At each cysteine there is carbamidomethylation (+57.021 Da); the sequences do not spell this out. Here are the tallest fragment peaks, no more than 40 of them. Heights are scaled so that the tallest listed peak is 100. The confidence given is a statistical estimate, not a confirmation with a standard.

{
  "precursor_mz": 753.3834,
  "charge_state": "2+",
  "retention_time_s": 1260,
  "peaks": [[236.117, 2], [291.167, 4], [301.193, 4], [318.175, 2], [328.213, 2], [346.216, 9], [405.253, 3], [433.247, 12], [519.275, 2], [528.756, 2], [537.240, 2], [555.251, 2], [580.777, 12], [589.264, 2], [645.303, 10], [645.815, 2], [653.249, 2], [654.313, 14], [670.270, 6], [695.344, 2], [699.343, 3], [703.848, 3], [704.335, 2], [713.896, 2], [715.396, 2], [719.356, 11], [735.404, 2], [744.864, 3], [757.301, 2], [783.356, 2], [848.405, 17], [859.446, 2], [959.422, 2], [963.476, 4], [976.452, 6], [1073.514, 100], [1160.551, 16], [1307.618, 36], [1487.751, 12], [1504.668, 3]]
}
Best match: VVFSPQEAEDISGK (high, 99%)
PTMs: none; Calculated monoisotopic mass: 1504.7409 Da; Intensity explained: 82%; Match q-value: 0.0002; Residues whose order the peaks leave open: A8-E9, D10-I11, S12-K14
Labelled peaks: 291.167 is y(3) | 519.275 is y(5) | 719.356 is y(7) | 848.405 is y(8) | 976.452 is y(9) | 1073.514 is y(10) | 1160.551 is y(11) | 580.777 is y(11)++ | 1307.618 is y(12) | 654.313 is y(12)++ | 703.848 is y(13)++ | 346.216 is b(3) | 433.247 is b(4) | 645.303 is y(12)-H2O++ | 405.253 is a(4) | 744.864 is p-NH3++ | 670.270 is int PQEAED

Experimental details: For digestion, trypsin was used. Acquisition instrument: timsTOF Pro.